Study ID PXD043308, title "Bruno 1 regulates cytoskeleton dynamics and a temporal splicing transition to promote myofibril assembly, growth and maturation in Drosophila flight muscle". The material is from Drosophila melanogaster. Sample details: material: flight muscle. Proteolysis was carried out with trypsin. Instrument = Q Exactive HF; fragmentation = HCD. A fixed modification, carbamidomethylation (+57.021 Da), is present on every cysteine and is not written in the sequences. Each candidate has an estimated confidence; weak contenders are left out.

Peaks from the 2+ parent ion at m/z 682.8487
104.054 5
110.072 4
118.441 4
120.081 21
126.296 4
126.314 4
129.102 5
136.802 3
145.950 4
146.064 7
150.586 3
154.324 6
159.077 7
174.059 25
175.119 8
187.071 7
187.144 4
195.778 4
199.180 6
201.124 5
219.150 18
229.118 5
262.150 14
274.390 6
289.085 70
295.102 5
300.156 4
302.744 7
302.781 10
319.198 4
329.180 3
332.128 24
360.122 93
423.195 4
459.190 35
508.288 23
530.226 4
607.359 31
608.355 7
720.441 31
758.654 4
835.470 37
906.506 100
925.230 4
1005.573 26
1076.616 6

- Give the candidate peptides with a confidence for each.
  {"(+42.01)-MDAVADIVFVSR": "confident"}

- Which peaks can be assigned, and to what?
  104.054: imm M, 120.081: imm F, 146.064: a1, 159.077: internal-DA-CO, 174.059: b1, 175.119: y1, 187.071: internal-DA, 201.124: internal-DI-CO, 229.118: internal-DI, 262.150: y2, 289.085: b2, 300.156: internal-ADI, 332.128: a3, 360.122: b3, 459.190: b4, 508.288: y4, 530.226: b5, 607.359: y5, 720.441: y6, 835.470: y7, 906.506: y8, 1005.573: y9, 1076.616: y10

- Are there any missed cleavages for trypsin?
  Missed sites: 0.